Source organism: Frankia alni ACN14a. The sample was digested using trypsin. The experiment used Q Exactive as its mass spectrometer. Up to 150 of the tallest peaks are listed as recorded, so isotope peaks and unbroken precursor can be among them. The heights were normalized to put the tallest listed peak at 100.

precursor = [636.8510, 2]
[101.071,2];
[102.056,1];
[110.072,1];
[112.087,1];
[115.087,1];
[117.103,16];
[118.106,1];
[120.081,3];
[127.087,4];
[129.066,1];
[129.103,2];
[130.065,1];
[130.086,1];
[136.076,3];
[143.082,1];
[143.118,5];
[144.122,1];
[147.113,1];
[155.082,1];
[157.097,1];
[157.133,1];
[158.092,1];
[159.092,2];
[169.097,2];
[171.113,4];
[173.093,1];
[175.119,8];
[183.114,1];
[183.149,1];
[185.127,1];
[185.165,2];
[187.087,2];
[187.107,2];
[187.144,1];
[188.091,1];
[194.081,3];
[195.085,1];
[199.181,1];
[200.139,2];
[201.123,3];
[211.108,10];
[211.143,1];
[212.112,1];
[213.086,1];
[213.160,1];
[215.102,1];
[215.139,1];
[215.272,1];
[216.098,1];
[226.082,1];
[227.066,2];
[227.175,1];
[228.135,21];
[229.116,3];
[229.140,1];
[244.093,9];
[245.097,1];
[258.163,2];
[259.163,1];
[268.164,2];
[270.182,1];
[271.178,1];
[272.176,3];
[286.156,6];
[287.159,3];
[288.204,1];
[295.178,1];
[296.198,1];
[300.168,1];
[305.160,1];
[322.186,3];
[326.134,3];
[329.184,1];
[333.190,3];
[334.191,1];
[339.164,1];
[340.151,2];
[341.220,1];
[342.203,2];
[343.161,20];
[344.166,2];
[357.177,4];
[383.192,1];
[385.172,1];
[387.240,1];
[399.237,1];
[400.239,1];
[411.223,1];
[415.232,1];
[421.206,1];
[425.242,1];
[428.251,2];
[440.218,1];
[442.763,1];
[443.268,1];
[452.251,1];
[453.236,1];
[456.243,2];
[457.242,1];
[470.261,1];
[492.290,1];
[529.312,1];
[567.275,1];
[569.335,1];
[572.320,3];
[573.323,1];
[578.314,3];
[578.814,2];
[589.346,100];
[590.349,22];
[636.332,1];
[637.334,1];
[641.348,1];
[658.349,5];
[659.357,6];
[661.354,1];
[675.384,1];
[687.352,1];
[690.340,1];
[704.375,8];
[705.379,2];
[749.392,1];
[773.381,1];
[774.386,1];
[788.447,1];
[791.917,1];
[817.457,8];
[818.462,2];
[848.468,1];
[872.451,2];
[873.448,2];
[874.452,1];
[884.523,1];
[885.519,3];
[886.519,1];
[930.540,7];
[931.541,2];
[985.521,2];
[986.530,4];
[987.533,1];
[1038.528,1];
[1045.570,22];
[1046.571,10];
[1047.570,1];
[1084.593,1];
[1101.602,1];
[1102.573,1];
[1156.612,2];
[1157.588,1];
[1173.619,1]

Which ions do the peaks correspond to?
589.346 is y5, 590.349 is y5+i, 1045.570 is y9, 228.135 is b2, 343.161 is b3, 211.108 is b2-NH3, 1046.571 is y9+i, 244.093 is int. QD, 704.375 is y6, 175.119 is y1, 817.457 is y7, 930.540 is y8, 143.118 is int. GI-CO, 357.177 is int. QDL, 127.087 is int. PG-CO, 171.113 is int. GI, 322.186 is y2, 578.314 is y10-H2O²⁺, 572.320 is y5-NH3, 120.081 is Imm-F, 326.134 is b3-NH3, 200.139 is a2, 456.243 is b4, 818.462 is y7+i, 931.541 is y8+i, 578.814 is y10-H2O²⁺+i, 344.166 is b3+i, 428.251 is a4, 101.071 is Imm-Q, 705.379 is y6+i, 342.203 is int. DLL, 268.164 is int. PGI, 155.082 is int. PG, 470.261 is int. QDLL, 492.290 is y4, 227.175 is int. LL, 305.160 is y2-NH3, 229.140 is b2+i, 295.178 is y5²⁺, 687.352 is y6-NH3, 573.323 is y5-NH3+i, 1173.619 is y10, 212.112 is b2-NH3+i, 199.181 is int. LL-CO, 569.335 is b5, 415.232 is int. PGIF, 213.086 is int. DP, 216.098 is int. QD-CO, 1047.570 is y9+2i, 245.097 is int. QD+i, 383.192 is int. LDPG, 158.092 is y1-NH3, 144.122 is int. GI-CO+i, 112.087 is Imm-R-NH3

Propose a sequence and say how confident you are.
VQDLLDPGIFR
Confidence: very strong, 99%
Runners-up: none found
Probable co-eluting peptide: VWIVDPLDGTR, 2+, precursor 635.84. Ions: 286.156 is b2, 333.190 is y3, 399.237 is b3, 658.349 is y6, 773.381 is y7, 872.451 is y8